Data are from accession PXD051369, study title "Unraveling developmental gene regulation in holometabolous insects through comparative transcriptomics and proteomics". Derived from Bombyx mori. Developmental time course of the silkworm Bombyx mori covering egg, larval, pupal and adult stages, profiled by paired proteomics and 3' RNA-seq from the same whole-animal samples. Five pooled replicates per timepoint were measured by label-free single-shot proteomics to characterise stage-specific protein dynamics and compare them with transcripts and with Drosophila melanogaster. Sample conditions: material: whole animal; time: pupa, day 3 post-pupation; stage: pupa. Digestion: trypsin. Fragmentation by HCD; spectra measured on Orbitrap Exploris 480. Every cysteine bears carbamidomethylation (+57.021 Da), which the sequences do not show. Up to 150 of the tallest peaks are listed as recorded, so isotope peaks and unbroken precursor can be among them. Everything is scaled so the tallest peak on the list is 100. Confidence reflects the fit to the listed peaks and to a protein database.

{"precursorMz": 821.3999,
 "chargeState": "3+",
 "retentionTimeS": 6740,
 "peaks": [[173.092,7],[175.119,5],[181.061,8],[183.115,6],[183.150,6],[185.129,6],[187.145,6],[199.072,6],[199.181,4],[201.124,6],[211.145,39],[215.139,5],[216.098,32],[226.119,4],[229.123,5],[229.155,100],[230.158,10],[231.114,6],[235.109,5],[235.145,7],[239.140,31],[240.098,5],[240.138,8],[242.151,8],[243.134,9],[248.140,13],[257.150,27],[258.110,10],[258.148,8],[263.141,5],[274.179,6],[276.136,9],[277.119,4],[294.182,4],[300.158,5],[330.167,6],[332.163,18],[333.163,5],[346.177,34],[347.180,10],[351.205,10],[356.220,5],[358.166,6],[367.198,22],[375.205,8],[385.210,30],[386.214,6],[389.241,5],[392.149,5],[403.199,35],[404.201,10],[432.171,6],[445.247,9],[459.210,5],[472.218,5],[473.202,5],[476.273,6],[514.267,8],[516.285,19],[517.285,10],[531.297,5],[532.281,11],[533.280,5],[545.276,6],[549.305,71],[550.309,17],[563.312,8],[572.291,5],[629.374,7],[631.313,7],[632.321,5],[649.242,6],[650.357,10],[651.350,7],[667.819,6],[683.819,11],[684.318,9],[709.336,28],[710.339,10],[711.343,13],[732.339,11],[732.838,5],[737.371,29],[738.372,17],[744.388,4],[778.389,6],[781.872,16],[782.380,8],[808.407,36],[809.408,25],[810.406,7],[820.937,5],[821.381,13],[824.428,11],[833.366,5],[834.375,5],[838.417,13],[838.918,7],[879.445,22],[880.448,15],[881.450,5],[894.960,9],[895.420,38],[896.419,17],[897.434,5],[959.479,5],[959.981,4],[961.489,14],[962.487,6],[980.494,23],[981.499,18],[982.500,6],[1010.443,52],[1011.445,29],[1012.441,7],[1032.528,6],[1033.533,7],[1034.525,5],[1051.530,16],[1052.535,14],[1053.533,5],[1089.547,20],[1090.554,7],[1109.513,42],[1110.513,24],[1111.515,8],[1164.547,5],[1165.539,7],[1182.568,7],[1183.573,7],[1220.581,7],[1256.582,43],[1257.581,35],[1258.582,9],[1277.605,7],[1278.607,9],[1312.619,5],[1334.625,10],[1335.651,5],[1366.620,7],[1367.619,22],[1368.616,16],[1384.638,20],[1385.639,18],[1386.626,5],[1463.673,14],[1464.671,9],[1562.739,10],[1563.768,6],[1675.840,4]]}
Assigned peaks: y1 +R 175.12, y6 711.34, y7 +L 824.43, y8 +H 961.49, y9 +A 1032.53, y10 +G 1089.55, y10^2+ 545.28, y11 +M 1220.58, y12 +N 1334.63, y12^2+ 667.82, y13 +E 1463.67, y13^2+ 732.34, y14 +V 1562.74, y14^2+ 781.87, y15 +L 1675.84, y15^2+ 838.42, y16^2+ +L 894.96, y17^2+ +E 959.48, b2 +SQ 216.10, b4 +TD 432.17, y3-17 346.18, b2-17 199.07, y3-17 iso1 347.18, y13^2+ iso1 732.84, y14^2+ iso1 782.38, y15^2+ iso1 838.92, y17^2+ iso1 959.98, y8 iso1 962.49, y9 iso1 1033.53, y10 iso1 1090.55, y13 iso1 1464.67
Assignment: SQTDLELLVENMGAHLNAYTSR (90%)
Mods: none; Monoisotopic mass: 2461.1907 Da; Matched intensity: 17%; Cleavages seen: 15 of 21; Protein match: Mitochondrial-processing peptidase subunit beta (A0A8R2GE06); Residues: 94-115; Taxon: Bombyx mori; Order not shown by the fragments: S1-Q2, T3-D4, N17-S21